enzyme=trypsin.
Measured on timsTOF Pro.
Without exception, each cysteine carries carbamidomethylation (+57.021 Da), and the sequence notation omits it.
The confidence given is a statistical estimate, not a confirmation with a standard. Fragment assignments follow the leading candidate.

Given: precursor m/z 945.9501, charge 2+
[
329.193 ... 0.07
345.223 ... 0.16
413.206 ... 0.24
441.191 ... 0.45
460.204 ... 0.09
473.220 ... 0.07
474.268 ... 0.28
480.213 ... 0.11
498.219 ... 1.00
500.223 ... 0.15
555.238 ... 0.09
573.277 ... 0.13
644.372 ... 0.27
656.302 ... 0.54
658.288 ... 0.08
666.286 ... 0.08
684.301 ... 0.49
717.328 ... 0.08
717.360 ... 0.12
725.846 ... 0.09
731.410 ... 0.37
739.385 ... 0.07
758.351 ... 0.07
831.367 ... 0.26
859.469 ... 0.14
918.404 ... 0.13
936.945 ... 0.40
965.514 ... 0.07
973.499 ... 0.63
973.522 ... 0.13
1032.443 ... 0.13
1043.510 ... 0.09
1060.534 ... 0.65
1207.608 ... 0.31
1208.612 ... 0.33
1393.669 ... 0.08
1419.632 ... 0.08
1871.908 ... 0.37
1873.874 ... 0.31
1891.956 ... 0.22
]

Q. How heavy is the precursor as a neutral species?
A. The m/z less the proton mass (1.00728), all multiplied by 2, is 1889.886 Da.

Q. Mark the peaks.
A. 345.22 = y3 +AVR, 474.27 = y4 +E, 644.37 = y6 +GL, 731.41 = y7 +S, 859.47 = y8 +Q, 973.50 = y9 +N, 1060.53 = y10 +S, 1207.61 = y11 +F, 1393.67 = y12 +W, 725.85 = y13++ +G, 441.19 = b4, 498.22 = b5 +G, 684.30 = b6 +W, 831.37 = b7 +F, 918.40 = b8 +S, 1032.44 = b9 +N, 1043.51 = y10-NH3, 480.21 = b5-H2O, 666.29 = b6-H2O, 413.21 = a4, 656.30 = a6, 936.95 = precursor-H2O++, 1208.61 = y11 iso1

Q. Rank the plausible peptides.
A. [Gln->pyro-Glu]-QTDLGWFSNQSGLEAVR
Estimated confidence: 99%
Other possibilities: n/a

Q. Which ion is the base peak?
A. You are looking at b5 at m/z 498.219, which corresponds to the first 5 residues (QTDLG), charge 1+.